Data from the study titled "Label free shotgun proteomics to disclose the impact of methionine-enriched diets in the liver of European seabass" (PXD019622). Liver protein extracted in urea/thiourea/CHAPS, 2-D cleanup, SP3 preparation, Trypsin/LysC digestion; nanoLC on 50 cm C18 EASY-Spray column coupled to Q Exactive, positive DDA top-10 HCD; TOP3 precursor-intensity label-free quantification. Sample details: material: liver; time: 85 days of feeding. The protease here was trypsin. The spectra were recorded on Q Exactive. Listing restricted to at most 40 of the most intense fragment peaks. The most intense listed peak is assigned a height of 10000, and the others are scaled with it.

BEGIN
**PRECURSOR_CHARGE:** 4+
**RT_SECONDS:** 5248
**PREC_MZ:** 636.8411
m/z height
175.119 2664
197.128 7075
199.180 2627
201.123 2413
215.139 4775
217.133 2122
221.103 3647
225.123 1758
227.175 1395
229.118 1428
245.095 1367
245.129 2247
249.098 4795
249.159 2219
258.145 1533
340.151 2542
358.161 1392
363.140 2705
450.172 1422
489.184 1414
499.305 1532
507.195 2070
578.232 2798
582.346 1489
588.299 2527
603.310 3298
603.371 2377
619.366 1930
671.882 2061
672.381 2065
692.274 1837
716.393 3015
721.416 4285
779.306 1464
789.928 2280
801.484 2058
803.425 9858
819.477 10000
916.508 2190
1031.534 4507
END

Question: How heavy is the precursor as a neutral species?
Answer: Using (m/z − 1.00728) × 4, the mass is 2543.335 Da.

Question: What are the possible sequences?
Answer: [-17.0265]-QHNSGANSKPVVSFIAGLTAPPGRR
Probability: 99%
Alternative assignments: n/a

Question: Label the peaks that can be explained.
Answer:
819.48,y16²⁺
249.10,b2
721.42,y14²⁺
221.10,a2
578.23,b6
363.14,b3
175.12,y1
507.20,b5
672.38,y13²⁺ M+1
671.88,y13²⁺
619.37,y12-H2O²⁺
692.27,b7
582.35,y5
779.31,b8
450.17,b4
489.18,b5-H2O
245.10,b5-H2O²⁺

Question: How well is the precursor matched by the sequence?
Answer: With a calculated m/z of 636.8412, the error comes to -0.2 ppm.

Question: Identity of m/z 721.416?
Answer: The ion observed at m/z 721.416 is y14²⁺. It represents the last 14 residues (VSFIAGLTAPPGRR), charge 2+.